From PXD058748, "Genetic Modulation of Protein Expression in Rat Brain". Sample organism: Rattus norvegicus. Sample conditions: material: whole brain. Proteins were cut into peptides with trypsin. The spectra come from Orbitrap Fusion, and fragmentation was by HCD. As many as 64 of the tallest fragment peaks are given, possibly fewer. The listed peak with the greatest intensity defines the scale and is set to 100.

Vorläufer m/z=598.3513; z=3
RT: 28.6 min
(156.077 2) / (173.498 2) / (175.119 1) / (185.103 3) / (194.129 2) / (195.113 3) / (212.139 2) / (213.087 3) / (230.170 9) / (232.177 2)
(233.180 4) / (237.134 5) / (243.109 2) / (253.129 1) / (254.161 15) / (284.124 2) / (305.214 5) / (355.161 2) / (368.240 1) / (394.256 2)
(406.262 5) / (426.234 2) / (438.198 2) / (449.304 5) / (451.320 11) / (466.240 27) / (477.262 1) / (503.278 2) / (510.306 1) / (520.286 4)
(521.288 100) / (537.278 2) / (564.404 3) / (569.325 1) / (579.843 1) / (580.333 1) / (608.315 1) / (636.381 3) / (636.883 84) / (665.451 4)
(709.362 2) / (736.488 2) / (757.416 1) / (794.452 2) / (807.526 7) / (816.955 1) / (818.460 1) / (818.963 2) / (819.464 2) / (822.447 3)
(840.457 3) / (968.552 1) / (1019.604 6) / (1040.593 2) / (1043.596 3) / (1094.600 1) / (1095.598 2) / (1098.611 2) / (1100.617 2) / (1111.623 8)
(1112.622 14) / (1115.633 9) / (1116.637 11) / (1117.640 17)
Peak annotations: int. DP at 213.087, int. PR at 254.161, int. PDA at 284.124, tag ion at 305.214, int. PDAA at 355.161, b1 at 406.262, y1 at 451.320, int. DPRP at 466.240, b2-H2O at 503.278, y7²⁺ at 510.306, b2 at 521.288, int. PRPDA at 537.278, y2 at 564.404, y8-NH3²⁺ at 579.843, int. PRPDAA at 608.315, y9²⁺ at 636.883, y3 at 665.451, y4 at 736.488, b4-NH3 at 757.416, y5 at 807.526, y7 at 1019.604
Best match: [TMTpro]-TDPRPDAATIK[TMTpro]
Confidence: 99%
Runners-up: none in contention
PTMs: a TMTpro tag on the N-terminus and a TMTpro tag on K11; Formula: C66[13C]14H135N17[15N]4O24; Bonds covered: 8 of 10; Taxon: Rattus norvegicus